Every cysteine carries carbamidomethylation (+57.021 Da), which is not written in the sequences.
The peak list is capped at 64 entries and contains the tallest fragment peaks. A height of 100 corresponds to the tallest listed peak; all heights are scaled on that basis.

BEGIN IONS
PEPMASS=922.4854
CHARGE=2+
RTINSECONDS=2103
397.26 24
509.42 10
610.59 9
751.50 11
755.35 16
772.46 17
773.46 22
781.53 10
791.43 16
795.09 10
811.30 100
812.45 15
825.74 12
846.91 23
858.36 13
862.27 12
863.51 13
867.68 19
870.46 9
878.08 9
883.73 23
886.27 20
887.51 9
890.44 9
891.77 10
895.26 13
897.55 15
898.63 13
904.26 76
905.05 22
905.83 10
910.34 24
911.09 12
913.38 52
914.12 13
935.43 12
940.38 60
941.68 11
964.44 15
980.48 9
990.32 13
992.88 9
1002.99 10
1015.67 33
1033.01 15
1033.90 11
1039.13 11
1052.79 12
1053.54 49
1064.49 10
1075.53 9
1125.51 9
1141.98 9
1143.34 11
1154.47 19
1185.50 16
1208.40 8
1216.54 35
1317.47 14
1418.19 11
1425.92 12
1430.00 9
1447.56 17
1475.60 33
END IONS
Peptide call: LAALGTTYLEPM(+15.99)GIYSK (prob. 99%)
Modifications: oxidation on M12
Molecular formula: C84H134N18O26S
Intensity explained: 44%
Cleavages seen: 8 of 16
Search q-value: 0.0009
Organism: Lactiplantibacillus plantarum
Neutral mass: 1842.956 Da
Identified fragments: 397.26 -> y3; 811.30 -> y7; 940.38 -> y8; 1053.54 -> y9; 1216.54 -> y10; 1317.47 -> y11; 1475.60 -> y13; 795.09 -> y14^2; 791.43 -> b8; 904.26 -> b9; 1447.56 -> b14; 773.46 -> b8-H2O; 913.38 -> p-H2O^2; 812.45 -> y7+i

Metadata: The material is from Lactiplantibacillus plantarum WCFS1. Sample conditions: strain: WCFS1; material: culture supernatant proteins; medium: chemically defined medium; extract: TCA precipitation, SDS-PAGE gel slices; genotype: lgt deletion mutant; fraction: gel slice 5. Proteolysis was carried out with trypsin. Mass spectrometer LTQ Orbitrap, fragmentation CID. Fragments were measured at unit resolution, so match them within 0.5 m/z.